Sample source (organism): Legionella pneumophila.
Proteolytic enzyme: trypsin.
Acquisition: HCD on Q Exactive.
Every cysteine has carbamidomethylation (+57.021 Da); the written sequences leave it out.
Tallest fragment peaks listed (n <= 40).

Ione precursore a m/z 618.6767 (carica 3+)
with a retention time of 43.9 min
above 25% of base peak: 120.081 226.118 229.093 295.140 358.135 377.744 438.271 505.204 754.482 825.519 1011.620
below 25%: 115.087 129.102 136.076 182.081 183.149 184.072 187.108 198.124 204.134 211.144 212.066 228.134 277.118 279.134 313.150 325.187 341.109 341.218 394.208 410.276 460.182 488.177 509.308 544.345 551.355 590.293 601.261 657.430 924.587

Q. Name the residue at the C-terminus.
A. Lysine [K].

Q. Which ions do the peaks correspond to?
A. {"y2 +GK": 204.134, "y5 +NLI": 544.345, "y6 +I": 657.430, "y7 +P": 754.482, "y7(2+)": 377.744, "y8 +A": 825.519, "y9 +V": 924.587, "y10 +S": 1011.620, "b2 +NN": 229.093, "b3 +E": 358.135, "b4 +F": 505.204, "y1-H2O": 129.102, "y2-NH3": 187.108, "b2-NH3": 212.066, "b3-NH3": 341.109, "b4-NH3": 488.177, "b5-NH3": 601.261, "internal IP-CO": 183.149, "internal PQ-CO": 198.124, "internal IP": 211.144, "internal PQ": 226.118, "internal IN": 228.134, "internal EF": 277.118, "internal PQS-H2O": 295.140, "internal PQS": 313.150, "internal PIN": 325.187, "internal INL": 341.218, "internal PINL": 438.271, "internal PINLI": 551.355, "F immonium": 120.081}

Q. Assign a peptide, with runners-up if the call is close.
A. NNEFIPQSVAPINLIGK, probability 99%

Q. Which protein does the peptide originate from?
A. Alpha-2-macroglobulin (JBJ86_02540, A0AAN5T038), residues 105 to 121 (other genes whose proteins hold it: 3).

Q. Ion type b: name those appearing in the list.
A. b2, b3 and b4.

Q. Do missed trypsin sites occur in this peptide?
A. It has none.